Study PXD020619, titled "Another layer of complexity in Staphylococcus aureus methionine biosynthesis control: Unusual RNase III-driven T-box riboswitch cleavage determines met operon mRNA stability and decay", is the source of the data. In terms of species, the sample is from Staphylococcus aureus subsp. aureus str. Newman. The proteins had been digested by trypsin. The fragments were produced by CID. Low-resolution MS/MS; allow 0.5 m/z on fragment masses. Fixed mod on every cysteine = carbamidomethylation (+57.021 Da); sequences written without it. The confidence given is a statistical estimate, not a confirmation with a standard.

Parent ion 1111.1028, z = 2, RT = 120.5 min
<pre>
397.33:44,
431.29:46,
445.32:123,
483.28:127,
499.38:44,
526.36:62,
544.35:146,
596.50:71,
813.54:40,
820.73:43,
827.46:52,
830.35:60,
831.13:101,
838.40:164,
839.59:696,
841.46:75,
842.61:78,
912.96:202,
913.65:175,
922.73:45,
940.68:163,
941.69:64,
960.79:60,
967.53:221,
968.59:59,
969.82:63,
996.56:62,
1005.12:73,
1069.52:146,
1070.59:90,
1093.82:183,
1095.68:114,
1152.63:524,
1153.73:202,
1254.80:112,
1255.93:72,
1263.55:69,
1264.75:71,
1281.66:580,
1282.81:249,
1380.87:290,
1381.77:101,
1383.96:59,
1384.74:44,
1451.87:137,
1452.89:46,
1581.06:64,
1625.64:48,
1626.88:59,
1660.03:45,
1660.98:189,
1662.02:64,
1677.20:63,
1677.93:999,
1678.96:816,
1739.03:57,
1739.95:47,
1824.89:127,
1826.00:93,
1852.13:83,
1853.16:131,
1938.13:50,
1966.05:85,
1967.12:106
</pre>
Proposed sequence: IVALFPEAVEGQENQLLNTK[Label:13C(6)15N(2)]
Reliability: 99%
Runners-up: n/a
Mods: a heavy SILAC label on K20
Molecular formula: C93[13C]6H161N23[15N]2O32
Theoretical neutral mass: 2220.1881 Da
Precursor error: +1.3 ppm
Intensity explained: 85%
Backbone bonds with an ion: 15 of 19
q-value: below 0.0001
Source protein: Formate dehydrogenase (NWMN_0121, A0A0H3KDH5)
Position in protein: 3-22
Species: Staphylococcus aureus
Residues whose order the peaks leave open: I1-V2, P6-E7, N14-Q15, T19-K20
Fragment assignments: 1677.93 -> y15 | 1678.96 -> y15+i | 839.59 -> y15^2 | 1281.66 -> y11 | 1152.63 -> y10 | 1380.87 -> y12 | 1282.81 -> y11+i | 967.53 -> y8 | 912.96 -> y16^2 | 1153.73 -> y10+i | 1660.98 -> y15-NH3 | 838.40 -> y7 | 940.68 -> b9 | 544.35 -> b5 | 1069.52 -> b10 | 1451.87 -> y13 | 483.28 -> y4 | 1824.89 -> y16 | 1095.68 -> y9 | 1254.80 -> b12 | 1967.12 -> b18+i | 1381.77 -> y12+i | 1826.00 -> y16+i | 1070.59 -> b10+i | 1966.05 -> b18 | 1852.13 -> b17 | 841.46 -> b8 | 1005.12 -> y18^2 | 1255.93 -> b12+i | 1264.75 -> y11-NH3 | 596.50 -> y5 | 1263.55 -> y11-H2O | 941.69 -> b9+i | 1662.02 -> y15-NH3+i | 969.82 -> y17^2 | 526.36 -> b5-H2O | 1383.96 -> b13 | 968.59 -> y8+i | 1739.03 -> b16 | 1625.64 -> b15 | 1739.95 -> b16+i | 1452.89 -> y13+i | 1660.03 -> y15-H2O | 922.73 -> b9-H2O | 397.33 -> b4 | 813.54 -> a8